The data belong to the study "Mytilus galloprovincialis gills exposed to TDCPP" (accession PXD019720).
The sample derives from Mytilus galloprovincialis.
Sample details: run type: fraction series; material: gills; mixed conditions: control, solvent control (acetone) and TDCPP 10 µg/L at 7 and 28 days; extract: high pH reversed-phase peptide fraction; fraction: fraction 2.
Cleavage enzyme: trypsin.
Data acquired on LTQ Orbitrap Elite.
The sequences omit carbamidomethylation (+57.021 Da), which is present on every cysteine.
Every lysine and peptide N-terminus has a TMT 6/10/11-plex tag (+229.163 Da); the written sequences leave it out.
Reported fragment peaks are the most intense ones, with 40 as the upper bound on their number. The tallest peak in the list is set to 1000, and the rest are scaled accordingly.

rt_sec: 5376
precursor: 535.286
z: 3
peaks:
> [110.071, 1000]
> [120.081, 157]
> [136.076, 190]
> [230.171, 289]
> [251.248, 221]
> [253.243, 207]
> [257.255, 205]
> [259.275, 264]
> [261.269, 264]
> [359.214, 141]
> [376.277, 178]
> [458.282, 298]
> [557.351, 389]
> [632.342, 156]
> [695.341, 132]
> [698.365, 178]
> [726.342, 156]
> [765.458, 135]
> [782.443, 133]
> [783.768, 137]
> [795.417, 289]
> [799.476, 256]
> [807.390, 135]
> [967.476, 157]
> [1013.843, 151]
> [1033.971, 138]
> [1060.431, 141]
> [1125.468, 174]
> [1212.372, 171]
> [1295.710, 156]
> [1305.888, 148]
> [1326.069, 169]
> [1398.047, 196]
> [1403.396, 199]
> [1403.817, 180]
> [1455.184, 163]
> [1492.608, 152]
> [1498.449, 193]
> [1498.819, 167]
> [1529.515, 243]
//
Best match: EVVHDPNFVYR, 98%
Calculated mass: 1602.8357 Da; Bond coverage: 5 of 10; Species: Mytilus galloprovincialis; Observed mass: 1602.836 Da; Order not fixed by the main ion series: H4-D5, N7-R11
Peak identities: 110.071 = immonium H; 120.081 = immonium F; 136.076 = immonium Y; 230.171 = intact tag; 359.214 = b1; 458.282 = b2; 557.351 = b3; 698.365 = y5; 795.417 = y6